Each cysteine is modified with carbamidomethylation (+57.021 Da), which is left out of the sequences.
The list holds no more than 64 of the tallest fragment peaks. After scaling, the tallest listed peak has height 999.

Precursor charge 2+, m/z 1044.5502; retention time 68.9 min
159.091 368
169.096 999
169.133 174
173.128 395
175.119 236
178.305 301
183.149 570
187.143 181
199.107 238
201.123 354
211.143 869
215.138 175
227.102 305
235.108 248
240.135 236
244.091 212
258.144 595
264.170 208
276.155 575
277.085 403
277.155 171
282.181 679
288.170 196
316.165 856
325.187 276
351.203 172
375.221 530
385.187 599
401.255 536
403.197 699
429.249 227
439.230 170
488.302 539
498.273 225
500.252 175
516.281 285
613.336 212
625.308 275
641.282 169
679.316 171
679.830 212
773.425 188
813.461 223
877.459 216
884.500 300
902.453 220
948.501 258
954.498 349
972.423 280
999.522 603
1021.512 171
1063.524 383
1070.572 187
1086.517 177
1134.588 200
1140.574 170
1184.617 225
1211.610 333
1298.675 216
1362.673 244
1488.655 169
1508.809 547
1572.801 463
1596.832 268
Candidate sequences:
  IPAFSPLNNWAM(ox)ELLVEK, 99%
Chemical formula: C97H150N22O27S
Theoretical neutral mass: 2087.0761 Da
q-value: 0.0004
Neutral mass: 2087.086 Da
Residues whose order the peaks leave open: I1-P2, M12-L14, E17-K18
Marked peaks:
159.091  imm W
183.149  a2
211.143  b2
258.144  y2-H2O
264.170  b3-H2O
276.155  y2
282.181  b3
316.165  int(PAF)
325.187  int(PLN)
375.221  y3
401.255  a4
403.197  int(PAFS)
429.249  b4
439.230  int(PLNN)
488.302  y4
498.273  b5-H2O
500.252  int(PAFSP)
516.281  b5
613.336  b6
625.308  int(PLNNW)
877.459  y7
884.500  y8-CH4SO
948.501  y8
954.498  b9
1134.588  y9
1140.574  b10
1184.617  y10-CH4SO
1211.610  b11
1298.675  y11-CH4SO
1362.673  y11
1508.809  y13-CH4SO
1572.801  y13

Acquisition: The digesting enzyme was trypsin. The measurements were made on Orbitrap Fusion Lumos.